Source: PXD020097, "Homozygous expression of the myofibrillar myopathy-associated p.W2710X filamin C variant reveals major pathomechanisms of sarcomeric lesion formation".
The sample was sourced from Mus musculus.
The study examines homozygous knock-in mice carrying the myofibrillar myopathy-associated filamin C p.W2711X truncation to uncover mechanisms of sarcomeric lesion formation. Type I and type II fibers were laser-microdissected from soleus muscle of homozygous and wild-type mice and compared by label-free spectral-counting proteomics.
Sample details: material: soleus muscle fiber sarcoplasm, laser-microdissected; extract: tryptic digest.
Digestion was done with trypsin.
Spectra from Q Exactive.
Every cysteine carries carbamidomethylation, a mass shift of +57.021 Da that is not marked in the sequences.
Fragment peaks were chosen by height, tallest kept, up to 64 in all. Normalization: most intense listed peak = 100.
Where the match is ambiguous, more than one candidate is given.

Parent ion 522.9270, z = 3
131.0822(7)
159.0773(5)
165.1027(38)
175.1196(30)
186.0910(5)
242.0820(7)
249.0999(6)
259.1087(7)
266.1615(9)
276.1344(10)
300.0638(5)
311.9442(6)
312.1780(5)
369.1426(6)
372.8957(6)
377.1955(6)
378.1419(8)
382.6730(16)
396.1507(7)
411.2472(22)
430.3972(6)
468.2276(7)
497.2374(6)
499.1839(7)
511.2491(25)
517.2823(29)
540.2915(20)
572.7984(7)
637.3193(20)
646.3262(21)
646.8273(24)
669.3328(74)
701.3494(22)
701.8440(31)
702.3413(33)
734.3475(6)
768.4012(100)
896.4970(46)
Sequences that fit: {"FQEEHKVEEVHR": "99%"}
Modifications: none
Chemical formula: C68H103N21O22
Calculated mass: 1565.7587 Da
Species: Mus musculus
Order not shown by the fragments: F1-Q2
Peak identities:
  175.1196 y1
  259.1087 b2-NH3
  266.1615 internal-HK
  276.1344 b2
  312.1780 y2
  378.1419 internal-EEH-H2O
  396.1507 internal-EEH
  411.2472 y3
  517.2823 y8++
  540.2915 y4
  572.7984 y9-H2O++
  637.3193 y10-H2O++
  646.3262 y10++
  646.8273 y10++ isotope
  669.3328 y5
  701.3494 y11-H2O++
  701.8440 y11-NH3++
  702.3413 y11-NH3++ isotope
  768.4012 y6
  896.4970 y7